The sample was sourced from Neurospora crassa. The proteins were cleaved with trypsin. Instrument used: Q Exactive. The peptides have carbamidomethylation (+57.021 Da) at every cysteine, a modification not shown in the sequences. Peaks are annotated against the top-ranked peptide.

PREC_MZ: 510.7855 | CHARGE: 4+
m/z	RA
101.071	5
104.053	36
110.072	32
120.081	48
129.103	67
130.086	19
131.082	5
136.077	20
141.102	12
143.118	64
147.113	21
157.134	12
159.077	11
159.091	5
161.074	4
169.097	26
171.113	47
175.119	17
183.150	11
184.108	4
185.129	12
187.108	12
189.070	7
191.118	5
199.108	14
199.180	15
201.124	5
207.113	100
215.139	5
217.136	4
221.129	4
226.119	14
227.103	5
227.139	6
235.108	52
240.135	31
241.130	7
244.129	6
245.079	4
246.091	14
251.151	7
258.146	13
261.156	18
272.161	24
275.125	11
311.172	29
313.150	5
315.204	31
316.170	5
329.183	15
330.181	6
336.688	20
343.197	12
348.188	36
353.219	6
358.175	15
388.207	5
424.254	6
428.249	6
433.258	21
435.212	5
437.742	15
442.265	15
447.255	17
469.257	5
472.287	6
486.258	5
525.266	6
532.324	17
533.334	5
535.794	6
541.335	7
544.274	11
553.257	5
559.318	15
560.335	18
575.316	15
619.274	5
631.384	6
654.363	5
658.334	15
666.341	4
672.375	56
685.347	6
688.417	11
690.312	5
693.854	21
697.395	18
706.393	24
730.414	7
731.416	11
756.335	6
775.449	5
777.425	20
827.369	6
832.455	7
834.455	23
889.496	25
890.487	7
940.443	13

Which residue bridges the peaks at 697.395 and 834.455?
The peaks are 137.060 apart, matching histidine (H) with residue mass 137.059.

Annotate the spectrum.
m/z 147.113: y1
m/z 261.156: y2
m/z 131.082: y2++
m/z 348.188: y3
m/z 447.255: y4
m/z 560.335: y5
m/z 697.395: y6
m/z 834.455: y7
m/z 486.258: y8++
m/z 535.794: y9++
m/z 658.334: y12++
m/z 693.854: y13++
m/z 171.113: b2
m/z 428.249: b5
m/z 541.335: b6
m/z 672.375: b14++
m/z 890.487: b18++
m/z 129.103: y1-H2O
m/z 130.086: y1-NH3
m/z 244.129: y2-NH3
m/z 330.181: y3-H2O
m/z 272.161: y5-NH3++
m/z 685.347: y13-NH3++
m/z 143.118: a2
m/z 240.135: internal AVS-H2O
m/z 246.091: internal GGM
m/z 258.146: internal AVS
m/z 329.183: internal AVSA
m/z 388.207: internal HHL
m/z 525.266: internal HHHL
m/z 104.053: M immonium
m/z 110.072: H immonium

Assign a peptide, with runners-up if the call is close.
VAVSALLAGGMVHHHLVSNK (near certain)